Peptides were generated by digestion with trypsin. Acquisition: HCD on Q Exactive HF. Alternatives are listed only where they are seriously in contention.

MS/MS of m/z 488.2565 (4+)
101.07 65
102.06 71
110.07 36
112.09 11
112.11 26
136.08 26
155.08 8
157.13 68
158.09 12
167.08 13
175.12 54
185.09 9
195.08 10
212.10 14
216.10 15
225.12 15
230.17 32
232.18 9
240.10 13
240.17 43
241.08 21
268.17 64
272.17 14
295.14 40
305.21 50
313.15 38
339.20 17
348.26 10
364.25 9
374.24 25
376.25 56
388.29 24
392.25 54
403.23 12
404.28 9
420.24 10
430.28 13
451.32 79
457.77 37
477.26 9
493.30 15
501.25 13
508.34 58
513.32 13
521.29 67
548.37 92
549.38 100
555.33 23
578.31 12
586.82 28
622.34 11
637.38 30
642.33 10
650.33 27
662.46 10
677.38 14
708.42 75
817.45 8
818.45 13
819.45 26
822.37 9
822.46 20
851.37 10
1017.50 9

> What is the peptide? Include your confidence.
[TMTpro]-SEEQEEGSYRK[TMTpro] (secure, 99%)

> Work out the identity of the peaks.
y1 at 451.32; y5^2 at 457.77; y7^2 at 586.82; b1 at 392.25; b2 at 521.29; b3 at 650.33; y8-17^2 at 642.33; a1 at 364.25; a2 at 493.30; a3 at 622.34; Imm-Q at 101.07; Imm-E at 102.06; Imm-R-17 at 112.09; Imm-Y at 136.08; whole tag at 305.21